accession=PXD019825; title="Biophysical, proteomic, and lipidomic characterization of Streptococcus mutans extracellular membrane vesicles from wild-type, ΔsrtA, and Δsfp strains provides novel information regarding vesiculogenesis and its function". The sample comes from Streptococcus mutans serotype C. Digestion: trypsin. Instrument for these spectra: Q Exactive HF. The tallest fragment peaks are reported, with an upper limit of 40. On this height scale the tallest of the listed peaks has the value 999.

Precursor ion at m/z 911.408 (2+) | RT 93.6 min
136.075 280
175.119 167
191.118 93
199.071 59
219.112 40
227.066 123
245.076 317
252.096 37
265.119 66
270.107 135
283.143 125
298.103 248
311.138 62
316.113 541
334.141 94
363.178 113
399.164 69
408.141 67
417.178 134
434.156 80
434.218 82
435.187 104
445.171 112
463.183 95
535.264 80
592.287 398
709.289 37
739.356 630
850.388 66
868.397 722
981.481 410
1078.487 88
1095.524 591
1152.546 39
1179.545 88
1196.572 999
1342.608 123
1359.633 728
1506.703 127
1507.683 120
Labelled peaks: y1 = 175.119, y3 = 363.178, y4 = 434.218, y5 = 535.264, y6 = 592.287, y7 = 739.356, y8 = 868.397, y9 = 981.481, y10 = 1095.524, y11 = 1196.572, y12 = 1359.633, y13 = 1506.703, b2 = 245.076, b3 = 316.113, b4 = 463.183, y8-18 = 850.388, y11-17 = 1179.545, y12-17 = 1342.608, b2-18 = 227.066, b3-18 = 298.103, b4-18 = 445.171, a4 = 435.187, internal-AF-28 = 191.118, internal-AF = 219.112, internal-YT = 265.119, internal-FY-28 = 283.143, internal-FY = 311.138, internal-DAF = 334.141, imm Y = 136.075
Proposed sequence: EDAFYTNLEFGTAGMR [0.99]
Modified residues: none; Monoisotopic mass: 1820.8039 Da; Share of listed intensity explained: 90%; Cleavages seen: 13 of 15; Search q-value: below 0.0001; Source protein: Phosphoglucomutase (IGS65_002860, A0AAX1K4R5); Residues whose order the peaks leave open: E1-D2, G14-M15